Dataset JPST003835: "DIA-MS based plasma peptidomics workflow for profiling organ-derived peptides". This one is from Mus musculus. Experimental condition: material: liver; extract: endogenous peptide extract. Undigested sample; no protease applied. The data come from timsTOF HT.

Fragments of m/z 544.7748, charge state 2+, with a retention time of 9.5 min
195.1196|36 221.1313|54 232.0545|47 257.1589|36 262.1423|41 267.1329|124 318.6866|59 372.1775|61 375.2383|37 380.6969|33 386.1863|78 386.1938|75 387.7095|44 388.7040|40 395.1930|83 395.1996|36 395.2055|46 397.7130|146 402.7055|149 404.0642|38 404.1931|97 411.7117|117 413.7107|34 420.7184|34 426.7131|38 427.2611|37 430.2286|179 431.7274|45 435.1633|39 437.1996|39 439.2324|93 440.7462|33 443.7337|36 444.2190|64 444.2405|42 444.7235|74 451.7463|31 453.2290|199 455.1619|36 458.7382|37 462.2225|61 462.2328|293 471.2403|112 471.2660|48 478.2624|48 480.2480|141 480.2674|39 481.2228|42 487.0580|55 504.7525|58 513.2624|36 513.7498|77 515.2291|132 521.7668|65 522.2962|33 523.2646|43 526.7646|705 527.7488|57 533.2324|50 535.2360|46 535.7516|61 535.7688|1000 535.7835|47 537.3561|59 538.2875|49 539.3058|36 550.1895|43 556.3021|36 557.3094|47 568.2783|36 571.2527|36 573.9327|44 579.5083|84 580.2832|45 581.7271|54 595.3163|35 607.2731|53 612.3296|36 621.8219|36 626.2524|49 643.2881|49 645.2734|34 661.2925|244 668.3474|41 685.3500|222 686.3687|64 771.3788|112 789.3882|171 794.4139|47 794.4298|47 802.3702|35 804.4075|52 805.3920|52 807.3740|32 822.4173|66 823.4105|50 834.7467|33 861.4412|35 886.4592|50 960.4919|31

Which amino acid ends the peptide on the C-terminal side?
It is phenylalanine (F).

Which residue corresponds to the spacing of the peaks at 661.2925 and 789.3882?
The gap amounts to 128.0957; the matching residue is lysine (K) at residue mass 128.0950.

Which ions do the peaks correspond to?
y2+ +TF 267.1329
y3+ +H 404.1931
y4+ +E 533.2324
y5+ +Q 661.2925
y6+ +K 789.3882
y6++ 395.1996
y7++ +I 451.7463
y8++ +G 480.2480
b5+ 556.3021
b6+ +E 685.3500
b7+ +H 822.4173
b7++ 411.7117
b8++ +T 462.2328
y3-H2O+ 386.1863
y4-H2O+ 515.2291
y5-H2O+ 643.2881
y6-H2O+ 771.3788
y6-H2O++ 386.1938
y8-H2O++ 471.2403
b7-H2O+ 804.4075
b7-NH3+ 805.3920
b7-H2O++ 402.7055
b8-H2O++ 453.2290
a7+ 794.4139
precursor-H2O++ 535.7688
KQ internal 257.1589
KQEH internal 523.2646

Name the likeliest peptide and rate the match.
EGIKQEHTF
Probability correct: 99%

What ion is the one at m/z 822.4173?
m/z 822.4173 is due to b7+, that is, the first 7 residues (EGIKQEH), charge 1+.

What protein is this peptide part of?
Murinoglobulin-1 (Mug1, P28665), residues 910 to 918 (not unique: other genes encoding it, 1).